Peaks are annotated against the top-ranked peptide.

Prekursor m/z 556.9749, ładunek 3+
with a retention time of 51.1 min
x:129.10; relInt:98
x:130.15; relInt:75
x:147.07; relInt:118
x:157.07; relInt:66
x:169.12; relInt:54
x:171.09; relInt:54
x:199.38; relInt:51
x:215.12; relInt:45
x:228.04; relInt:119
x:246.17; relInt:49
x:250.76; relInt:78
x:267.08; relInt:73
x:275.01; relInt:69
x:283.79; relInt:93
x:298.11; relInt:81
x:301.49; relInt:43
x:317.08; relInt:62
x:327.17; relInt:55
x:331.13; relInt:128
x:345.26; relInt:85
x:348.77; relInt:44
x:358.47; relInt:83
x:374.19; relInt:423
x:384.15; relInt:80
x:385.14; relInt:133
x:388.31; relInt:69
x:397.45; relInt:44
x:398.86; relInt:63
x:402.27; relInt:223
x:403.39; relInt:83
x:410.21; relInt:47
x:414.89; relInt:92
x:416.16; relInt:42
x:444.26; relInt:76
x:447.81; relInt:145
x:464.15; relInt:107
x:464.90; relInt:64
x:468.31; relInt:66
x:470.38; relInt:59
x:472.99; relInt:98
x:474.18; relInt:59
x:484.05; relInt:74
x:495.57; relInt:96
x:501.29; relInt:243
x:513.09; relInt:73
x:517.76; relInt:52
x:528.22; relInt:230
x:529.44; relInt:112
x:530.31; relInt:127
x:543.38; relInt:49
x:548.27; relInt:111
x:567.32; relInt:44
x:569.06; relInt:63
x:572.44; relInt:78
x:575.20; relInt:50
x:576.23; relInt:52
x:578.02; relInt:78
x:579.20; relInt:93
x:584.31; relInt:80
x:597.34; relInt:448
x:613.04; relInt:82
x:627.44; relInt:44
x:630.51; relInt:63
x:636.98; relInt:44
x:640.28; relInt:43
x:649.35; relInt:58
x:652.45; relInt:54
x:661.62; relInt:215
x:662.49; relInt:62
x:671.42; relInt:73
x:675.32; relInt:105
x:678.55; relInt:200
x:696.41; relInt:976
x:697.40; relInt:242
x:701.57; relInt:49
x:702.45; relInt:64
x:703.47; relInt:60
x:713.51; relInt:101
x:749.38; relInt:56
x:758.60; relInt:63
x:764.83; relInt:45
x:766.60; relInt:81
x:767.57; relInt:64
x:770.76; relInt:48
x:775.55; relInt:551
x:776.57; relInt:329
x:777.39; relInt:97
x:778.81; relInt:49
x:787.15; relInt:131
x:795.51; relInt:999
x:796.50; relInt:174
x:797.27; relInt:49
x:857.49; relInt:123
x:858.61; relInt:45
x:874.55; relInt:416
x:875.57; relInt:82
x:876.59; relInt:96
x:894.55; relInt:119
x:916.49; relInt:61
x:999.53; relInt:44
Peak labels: y1+ 147.07, y2+ 246.17, y3+ 345.26, y4+ 402.27, y5+ 501.29, y6+ 661.62, y7+ 775.55, y7++ 388.31, b2+ 215.12, b4+ 468.31, b8+ 894.55, b8++ 447.81, y1-H2O+ 129.10, y4+ iso1 403.39, y6+ iso1 662.49, y7+ iso1 776.57
Assignment: DVRPDVVLNC[Carbamidomethyl]VGVVK
Reliability: good, 85%
Alternatives: DVRPDVLVNC[Carbamidomethyl]VGVVK (speculative, 15%)
Modifications: carbamidomethylation on C10
Calculated mass: 1667.9029 Da
Matched intensity: 21%
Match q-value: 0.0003
Protein's organism: Methylorubrum extorquens
Precursor neutral mass: 1667.903 Da

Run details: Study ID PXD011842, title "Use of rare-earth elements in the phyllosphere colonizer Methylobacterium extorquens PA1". Organism(s): Methylorubrum extorquens PA1. The sample: strain: PA1; material: bacterial cells. Peptides were produced with trypsin as the protease. Spectra from Orbitrap Fusion, fragmentation method HCD. Expect fragment mass errors of up to 0.5 m/z.